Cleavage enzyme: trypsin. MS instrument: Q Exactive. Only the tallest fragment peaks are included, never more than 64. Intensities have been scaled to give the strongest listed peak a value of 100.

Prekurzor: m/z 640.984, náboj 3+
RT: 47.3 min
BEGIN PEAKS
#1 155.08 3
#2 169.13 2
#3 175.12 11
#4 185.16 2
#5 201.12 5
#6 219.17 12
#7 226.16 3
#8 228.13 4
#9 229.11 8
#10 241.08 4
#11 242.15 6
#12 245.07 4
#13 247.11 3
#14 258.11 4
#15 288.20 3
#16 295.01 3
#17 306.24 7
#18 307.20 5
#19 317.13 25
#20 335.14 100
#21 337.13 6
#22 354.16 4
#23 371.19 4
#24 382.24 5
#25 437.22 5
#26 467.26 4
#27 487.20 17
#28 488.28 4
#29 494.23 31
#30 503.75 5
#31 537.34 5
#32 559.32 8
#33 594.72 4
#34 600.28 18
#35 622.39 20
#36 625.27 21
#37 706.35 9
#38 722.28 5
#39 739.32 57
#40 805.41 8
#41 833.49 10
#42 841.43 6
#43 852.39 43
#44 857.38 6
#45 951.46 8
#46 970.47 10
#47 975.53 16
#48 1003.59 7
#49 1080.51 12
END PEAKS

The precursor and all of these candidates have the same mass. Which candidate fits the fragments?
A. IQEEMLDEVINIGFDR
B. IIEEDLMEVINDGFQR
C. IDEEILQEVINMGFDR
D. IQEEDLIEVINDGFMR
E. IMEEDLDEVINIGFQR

The answer is C, IDEEILQEVINMGFDR.

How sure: 99%
Peaks accounted for:
| m/z | ion |
|---|---|
| 175.12 | y1 |
| 201.12 | a2 |
| 228.13 | int. IN |
| 229.11 | b2 |
| 242.15 | int. LQ |
| 245.07 | int. DE |
| 258.11 | int. QE |
| 371.19 | int. LQE |
| 437.22 | y3 |
| 487.20 | b4 |
| 494.23 | y4 |
| 600.28 | b5 |
| 625.27 | y5 |
| 722.28 | y6-17 |
| 739.32 | y6 |
| 841.43 | b7 |
| 852.39 | y7 |
| 951.46 | y8 |
| 970.47 | b8 |
| 1080.51 | y9 |